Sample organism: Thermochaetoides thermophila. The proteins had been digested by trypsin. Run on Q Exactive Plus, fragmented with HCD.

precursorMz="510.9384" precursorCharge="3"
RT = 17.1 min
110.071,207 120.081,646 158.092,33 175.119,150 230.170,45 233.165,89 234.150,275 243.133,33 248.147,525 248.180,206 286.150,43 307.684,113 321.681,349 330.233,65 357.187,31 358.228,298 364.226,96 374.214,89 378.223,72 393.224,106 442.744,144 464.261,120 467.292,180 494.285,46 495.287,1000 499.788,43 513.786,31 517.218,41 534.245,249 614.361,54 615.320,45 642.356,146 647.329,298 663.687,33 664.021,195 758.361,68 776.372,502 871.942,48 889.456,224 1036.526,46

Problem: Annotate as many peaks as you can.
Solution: 175.119 [y1], 374.214 [y3], 534.245 [y4], 647.329 [y5], 776.372 [y6], 889.456 [y7], 1036.526 [y8], 358.228 [b2], 495.287 [b3], 248.147 [b3(2+)], 642.356 [b4], 321.681 [b4(2+)], 378.223 [b5(2+)], 442.744 [b6(2+)], 158.092 [y1-NH3], 286.150 [y2-NH3], 357.187 [y3-NH3], 517.218 [y4-NH3], 758.361 [y6-H2O], 330.233 [a2], 467.292 [a3], 614.361 [a4], 243.133 [internal IE], 110.071 [immonium H], 120.081 [immonium F], 230.170 [intact tag]

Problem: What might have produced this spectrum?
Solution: (tmt)-GAHFIELC(cam)AQR
P(correct): 99%
Other candidates: -

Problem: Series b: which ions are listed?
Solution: b2, b3, b4, b5 and b6.

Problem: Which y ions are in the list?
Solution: y1, y3, y4, y5, y6, y7 and y8.

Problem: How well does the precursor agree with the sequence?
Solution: Using the theoretical m/z of 510.9398, one obtains an error of -2.7 ppm.

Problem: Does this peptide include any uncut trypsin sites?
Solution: Missed sites: 0.